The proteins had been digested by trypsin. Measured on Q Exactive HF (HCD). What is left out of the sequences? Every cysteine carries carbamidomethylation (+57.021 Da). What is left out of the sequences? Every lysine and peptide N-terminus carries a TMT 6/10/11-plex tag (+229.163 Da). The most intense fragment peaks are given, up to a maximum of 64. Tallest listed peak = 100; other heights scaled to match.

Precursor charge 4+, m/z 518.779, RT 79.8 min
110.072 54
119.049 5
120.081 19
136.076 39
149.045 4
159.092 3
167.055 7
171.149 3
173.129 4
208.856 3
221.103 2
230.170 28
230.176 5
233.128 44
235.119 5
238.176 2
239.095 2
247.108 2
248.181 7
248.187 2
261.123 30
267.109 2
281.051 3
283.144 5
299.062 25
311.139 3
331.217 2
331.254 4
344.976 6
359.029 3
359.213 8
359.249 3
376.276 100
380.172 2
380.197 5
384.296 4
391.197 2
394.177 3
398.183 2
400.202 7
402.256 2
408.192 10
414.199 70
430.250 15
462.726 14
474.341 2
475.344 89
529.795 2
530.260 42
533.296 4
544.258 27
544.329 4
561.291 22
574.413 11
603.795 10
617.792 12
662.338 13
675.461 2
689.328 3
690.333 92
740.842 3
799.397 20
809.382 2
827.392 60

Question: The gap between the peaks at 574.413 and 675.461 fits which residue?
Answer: Observed 101.048, residue mass 101.048, matched to threonine (T).

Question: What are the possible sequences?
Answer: EAMEHPYFYTVVK - very high

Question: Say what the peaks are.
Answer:
y1: 376.276
y2: 475.344
y2^2+: 238.176
y3: 574.413
y4: 675.461
b1: 359.213
b2: 430.250
b3: 561.291
b4: 690.333
b5: 827.392
b5^2+: 414.199
b6^2+: 462.726
b7^2+: 544.258
b8^2+: 617.792
y1-NH3: 359.249
b5-H2O: 809.382
b10-H2O^2+: 740.842
a1: 331.217
a2: 402.256
a3: 533.296
a4: 662.338
a5: 799.397
internal PY-CO: 233.128
internal HP: 235.119
internal PY: 261.123
internal EH: 267.109
internal YF-CO: 283.144
internal YF: 311.139
internal HPY: 398.183
internal PYF: 408.192
H immonium: 110.072
F immonium: 120.081
Y immonium: 136.076
cleaved tag: 230.170

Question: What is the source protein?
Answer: Casein kinase II subunit alpha (CSNK2A1, P68400), residues 317 to 329; number of other genes with the same peptide: 1.

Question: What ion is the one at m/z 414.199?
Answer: Ion: b5^2+. m/z: 414.199. Corresponds to the first 5 residues (EAMEH), charge 2+.

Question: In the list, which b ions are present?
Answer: b1, b2, b3, b4, b5, b6, b7 and b8.